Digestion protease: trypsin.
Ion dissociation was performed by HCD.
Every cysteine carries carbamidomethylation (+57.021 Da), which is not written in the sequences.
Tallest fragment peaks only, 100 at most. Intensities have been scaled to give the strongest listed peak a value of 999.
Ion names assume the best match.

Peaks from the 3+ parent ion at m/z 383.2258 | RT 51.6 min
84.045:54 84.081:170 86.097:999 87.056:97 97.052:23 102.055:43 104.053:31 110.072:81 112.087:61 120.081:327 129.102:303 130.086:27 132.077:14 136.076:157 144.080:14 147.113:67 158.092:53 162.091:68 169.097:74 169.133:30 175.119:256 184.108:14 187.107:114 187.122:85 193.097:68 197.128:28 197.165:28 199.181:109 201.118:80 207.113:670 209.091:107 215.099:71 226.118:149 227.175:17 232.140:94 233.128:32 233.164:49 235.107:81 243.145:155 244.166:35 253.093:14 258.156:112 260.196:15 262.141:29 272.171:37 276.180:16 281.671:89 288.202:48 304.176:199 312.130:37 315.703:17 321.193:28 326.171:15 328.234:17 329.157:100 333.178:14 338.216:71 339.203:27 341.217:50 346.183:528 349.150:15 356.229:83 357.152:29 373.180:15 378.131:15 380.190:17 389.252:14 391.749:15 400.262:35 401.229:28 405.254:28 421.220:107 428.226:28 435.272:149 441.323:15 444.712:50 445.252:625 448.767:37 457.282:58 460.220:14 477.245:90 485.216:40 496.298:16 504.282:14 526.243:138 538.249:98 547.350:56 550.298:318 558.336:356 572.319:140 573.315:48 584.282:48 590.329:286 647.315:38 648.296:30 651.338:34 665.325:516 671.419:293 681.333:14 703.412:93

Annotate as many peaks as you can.
175.119 (y1+), 232.140 (y2+), 346.183 (y3+), 445.252 (y4+), 558.336 (y5+), 671.419 (y6+), 400.262 (y7++), 457.282 (y8++), 235.107 (b2+), 349.150 (b3+), 477.245 (b4+), 590.329 (b5+), 703.412 (b6+), 158.092 (y1-NH3+), 329.157 (y3-NH3+), 428.226 (y4-NH3+), 391.749 (y7-NH3++), 448.767 (y8-NH3++), 460.220 (b4-NH3+), 572.319 (b5-H2O+), 207.113 (a2+), 199.181 (internal LI-CO), 227.175 (internal LI), 243.145 (internal NK), 356.229 (internal NKL), 84.081 (K-NH3 immonium), 86.097 (L/I immonium), 87.056 (N immonium), 112.087 (R-NH3 immonium), 120.081 (F immonium)

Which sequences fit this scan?
SFNKLIVNGR [0.99]

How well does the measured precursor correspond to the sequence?
Computed m/z 383.2243, giving +4.0 ppm error.